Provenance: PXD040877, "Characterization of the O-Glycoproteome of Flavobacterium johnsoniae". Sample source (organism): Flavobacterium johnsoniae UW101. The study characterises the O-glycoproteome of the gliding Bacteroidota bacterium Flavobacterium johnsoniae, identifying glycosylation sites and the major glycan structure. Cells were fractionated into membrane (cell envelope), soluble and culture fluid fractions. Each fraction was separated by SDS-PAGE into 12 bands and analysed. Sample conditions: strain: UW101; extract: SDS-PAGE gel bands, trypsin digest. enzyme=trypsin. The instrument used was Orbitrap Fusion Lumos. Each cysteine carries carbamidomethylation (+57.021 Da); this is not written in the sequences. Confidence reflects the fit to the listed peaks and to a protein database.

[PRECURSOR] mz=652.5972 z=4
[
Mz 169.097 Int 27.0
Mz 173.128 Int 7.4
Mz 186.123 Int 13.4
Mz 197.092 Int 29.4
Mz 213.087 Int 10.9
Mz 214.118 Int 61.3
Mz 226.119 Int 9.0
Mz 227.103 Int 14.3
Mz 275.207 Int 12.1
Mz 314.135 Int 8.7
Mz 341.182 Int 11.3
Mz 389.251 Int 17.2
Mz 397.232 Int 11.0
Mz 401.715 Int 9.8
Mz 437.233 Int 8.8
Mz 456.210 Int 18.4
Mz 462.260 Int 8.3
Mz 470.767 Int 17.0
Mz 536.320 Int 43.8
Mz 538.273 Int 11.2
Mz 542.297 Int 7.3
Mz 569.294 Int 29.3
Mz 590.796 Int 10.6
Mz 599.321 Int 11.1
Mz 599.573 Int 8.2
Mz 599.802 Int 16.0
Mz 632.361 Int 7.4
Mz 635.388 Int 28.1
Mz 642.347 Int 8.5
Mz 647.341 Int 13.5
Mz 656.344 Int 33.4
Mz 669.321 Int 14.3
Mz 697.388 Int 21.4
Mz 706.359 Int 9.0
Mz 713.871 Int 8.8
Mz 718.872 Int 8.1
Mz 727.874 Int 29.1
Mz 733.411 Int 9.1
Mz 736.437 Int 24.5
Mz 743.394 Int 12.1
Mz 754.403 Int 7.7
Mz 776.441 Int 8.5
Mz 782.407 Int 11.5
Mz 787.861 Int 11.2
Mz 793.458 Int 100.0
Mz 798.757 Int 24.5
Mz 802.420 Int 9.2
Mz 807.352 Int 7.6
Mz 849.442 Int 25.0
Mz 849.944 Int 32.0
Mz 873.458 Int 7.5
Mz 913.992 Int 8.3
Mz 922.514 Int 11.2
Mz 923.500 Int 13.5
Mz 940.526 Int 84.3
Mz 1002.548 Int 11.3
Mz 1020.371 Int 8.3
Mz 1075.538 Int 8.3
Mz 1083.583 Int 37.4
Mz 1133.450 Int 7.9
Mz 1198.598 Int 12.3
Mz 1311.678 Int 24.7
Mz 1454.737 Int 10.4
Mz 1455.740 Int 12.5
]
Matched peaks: 186.12 = a2+ | 197.09 = b2-NH3+ | 213.09 = PD internal | 214.12 = b2+ | 227.10 = PE internal | 275.21 = y2+ | 314.14 = PES internal | 341.18 = PDK internal | 389.25 = y3+ | 397.23 = y7++ | 456.21 = PDKD internal | 470.77 = y8++ | 536.32 = y4+ | 542.30 = y9++ | 569.29 = PDKDL internal | 599.32 = y21++++ | 599.57 = y21++++ iso1 | 635.39 = y5+ | 669.32 = b6+ | 697.39 = PDKDLK internal | 706.36 = b13++ | 727.87 = y13-NH3++ | 736.44 = y6+ | 782.41 = b7+ | 793.46 = y7+ | 798.76 = y21+++ | 849.44 = y15++ | 849.94 = y15++ iso1 | 922.51 = y8-H2O+ | 923.50 = y8-NH3+ | 940.53 = y8+ | 1083.58 = y9+
Top candidate: VNPDKDLKPESSTLE(+14.02)FGTVFNKK
Reliability: 90%
PTMs: methylation on E15
Theoretical neutral mass: 2606.3592 Da
Precursor error: +0.2 ppm
Explained intensity: 68%
From protein: PKD domain containing protein (Fjoh_1410, A5FK25)
Organism: Flavobacterium johnsoniae
Order taken from the database: V1-N2, P3-D6, P9-T13